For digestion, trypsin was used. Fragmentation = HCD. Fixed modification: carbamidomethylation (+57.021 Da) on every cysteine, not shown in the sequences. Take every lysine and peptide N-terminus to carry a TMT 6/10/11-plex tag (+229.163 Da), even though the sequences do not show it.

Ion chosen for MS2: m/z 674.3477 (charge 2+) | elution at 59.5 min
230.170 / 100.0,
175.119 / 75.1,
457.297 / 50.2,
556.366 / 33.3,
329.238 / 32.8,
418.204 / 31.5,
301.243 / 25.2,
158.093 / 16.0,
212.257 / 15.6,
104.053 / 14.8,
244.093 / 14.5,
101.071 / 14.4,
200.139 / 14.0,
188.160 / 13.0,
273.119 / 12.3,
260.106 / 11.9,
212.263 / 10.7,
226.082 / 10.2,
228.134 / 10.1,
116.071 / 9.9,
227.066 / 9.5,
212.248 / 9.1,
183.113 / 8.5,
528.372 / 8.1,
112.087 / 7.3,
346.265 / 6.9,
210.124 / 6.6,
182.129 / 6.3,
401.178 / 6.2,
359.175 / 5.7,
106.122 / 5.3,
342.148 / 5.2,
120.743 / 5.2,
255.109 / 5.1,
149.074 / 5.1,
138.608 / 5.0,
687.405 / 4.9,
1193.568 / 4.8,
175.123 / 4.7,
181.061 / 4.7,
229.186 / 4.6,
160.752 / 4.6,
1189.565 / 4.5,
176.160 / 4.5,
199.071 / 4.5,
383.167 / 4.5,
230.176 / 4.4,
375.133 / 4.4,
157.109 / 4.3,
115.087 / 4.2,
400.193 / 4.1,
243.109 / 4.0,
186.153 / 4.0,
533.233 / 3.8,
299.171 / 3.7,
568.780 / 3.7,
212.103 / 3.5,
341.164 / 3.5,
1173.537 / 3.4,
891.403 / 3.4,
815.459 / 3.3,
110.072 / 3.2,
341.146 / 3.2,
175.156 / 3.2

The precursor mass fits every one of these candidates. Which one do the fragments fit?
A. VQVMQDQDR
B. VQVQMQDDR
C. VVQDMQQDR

A
Counting the matched b and y ions gives 9 for A, 7 for B and 4 for C.

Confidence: confident
Peak assignments: whole tag at 230.170 | y1 at 175.119 | b2 at 457.297 | b3 at 556.366 | b1 at 329.238 | y3 at 418.204 | a1 at 301.243 | y1-NH3 at 158.093 | immonium M at 104.053 | QD internal at 244.093 | immonium Q at 101.071 | QV-CO internal at 200.139 | y2-NH3 at 273.119 | MQ internal at 260.106 | QV internal at 228.134 | a3 at 528.372 | immonium R-NH3 at 112.087 | y3-NH3 at 401.178 | QVM internal at 359.175 | b4 at 687.405 | MQD internal at 375.133 | y1-H2O at 157.109 | y3-H2O at 400.193 | y4 at 533.233 | y7 at 891.403 | b5 at 815.459